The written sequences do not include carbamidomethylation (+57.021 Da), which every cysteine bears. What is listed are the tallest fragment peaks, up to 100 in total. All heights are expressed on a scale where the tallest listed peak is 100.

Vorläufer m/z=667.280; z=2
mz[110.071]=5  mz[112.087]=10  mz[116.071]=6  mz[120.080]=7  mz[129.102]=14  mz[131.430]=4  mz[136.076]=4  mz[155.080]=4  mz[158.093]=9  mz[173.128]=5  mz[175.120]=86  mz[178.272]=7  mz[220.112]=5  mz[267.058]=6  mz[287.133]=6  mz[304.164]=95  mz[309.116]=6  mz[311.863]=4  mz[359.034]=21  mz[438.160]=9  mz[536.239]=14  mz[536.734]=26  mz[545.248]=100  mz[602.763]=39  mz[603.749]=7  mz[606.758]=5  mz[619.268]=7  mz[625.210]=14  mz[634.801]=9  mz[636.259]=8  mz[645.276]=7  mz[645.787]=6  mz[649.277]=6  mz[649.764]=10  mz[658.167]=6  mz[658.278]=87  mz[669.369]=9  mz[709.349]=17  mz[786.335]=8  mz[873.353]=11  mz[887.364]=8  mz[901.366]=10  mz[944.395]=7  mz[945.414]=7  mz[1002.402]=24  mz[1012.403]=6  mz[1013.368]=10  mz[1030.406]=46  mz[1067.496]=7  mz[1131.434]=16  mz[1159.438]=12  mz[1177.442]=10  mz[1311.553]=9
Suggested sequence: EDQTEYLEER with a sodium ion in place of a proton (+21.982 Da) (unlocalised) (probable)
Ions assigned:
ion	m/z
y2	304.164
prec-H2O++	658.278
y1	175.120
b8	1030.406
a8	1002.402
y5	709.349
b5	625.210
b9	1159.438
imm R-NH3	112.087
b7	901.366
b8-NH3	1013.368
y1-NH3	158.093
y8	1067.496
b8-H2O	1012.403
y2-NH3	287.133
b2	267.058
imm Y	136.076

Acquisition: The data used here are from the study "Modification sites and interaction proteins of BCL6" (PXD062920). Taxonomy: Homo sapiens. Experimental condition: material: BCL6 immunocomplex gel band; extract: BCL6 immunoprecipitation, in-gel trypsin digest; treatment: bait: BCL6. The protease here was trypsin. Instrument = Orbitrap Fusion Lumos; fragmentation = HCD.